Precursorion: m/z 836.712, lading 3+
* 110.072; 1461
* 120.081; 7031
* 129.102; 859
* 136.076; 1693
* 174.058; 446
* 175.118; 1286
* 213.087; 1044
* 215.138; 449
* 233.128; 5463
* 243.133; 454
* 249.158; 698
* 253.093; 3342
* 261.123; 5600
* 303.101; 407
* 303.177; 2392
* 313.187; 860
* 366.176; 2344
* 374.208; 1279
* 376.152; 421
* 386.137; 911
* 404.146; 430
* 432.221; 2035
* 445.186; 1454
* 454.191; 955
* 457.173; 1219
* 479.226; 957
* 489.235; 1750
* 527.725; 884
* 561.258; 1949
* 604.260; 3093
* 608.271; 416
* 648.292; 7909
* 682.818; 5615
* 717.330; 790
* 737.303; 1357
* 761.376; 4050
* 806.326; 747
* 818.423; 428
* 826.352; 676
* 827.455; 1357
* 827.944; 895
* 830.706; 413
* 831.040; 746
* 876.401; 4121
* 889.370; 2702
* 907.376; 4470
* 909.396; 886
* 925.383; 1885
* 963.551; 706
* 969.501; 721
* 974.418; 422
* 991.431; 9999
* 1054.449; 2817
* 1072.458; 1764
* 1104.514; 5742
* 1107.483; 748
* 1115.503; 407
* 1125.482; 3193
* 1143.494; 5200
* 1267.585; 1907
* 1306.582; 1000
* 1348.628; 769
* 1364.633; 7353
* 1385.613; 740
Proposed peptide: DHLLEESTFAPYIDDLSEEQR via the M+1 peak - 0.85; else anything else - 0.15
Mods: none; Elemental formula: C109H163N27O41; Calculated mass: 2506.1500 Da; Organism: Homo sapiens; Order not fixed by the main ion series: D1-H2, L4-A10
Ions assigned: y8 (991.43), y5 (648.29), y11 (1364.63), imm F (120.08), y9 (1104.51), y11(2+) (682.82), internal PY (261.12), internal PY-CO (233.13), y7 (876.40), y6 (761.38), b2 (253.09), internal PYIDD (604.26), y2 (303.18), b3 (366.18), y3 (432.22), y4 (561.26), y10 (1267.59), internal PYID (489.24), imm Y (136.08), imm H (110.07), y1 (175.12), internal PYI (374.21), internal FAPY (479.23), precursor-NH3(3+) isotope (831.04), internal LE (243.13), internal LE-CO (215.14), precursor-NH3(3+) (830.71)

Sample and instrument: Taxonomy: Homo sapiens. Protease used: trypsin. Tandem mass spectra were obtained by HCD.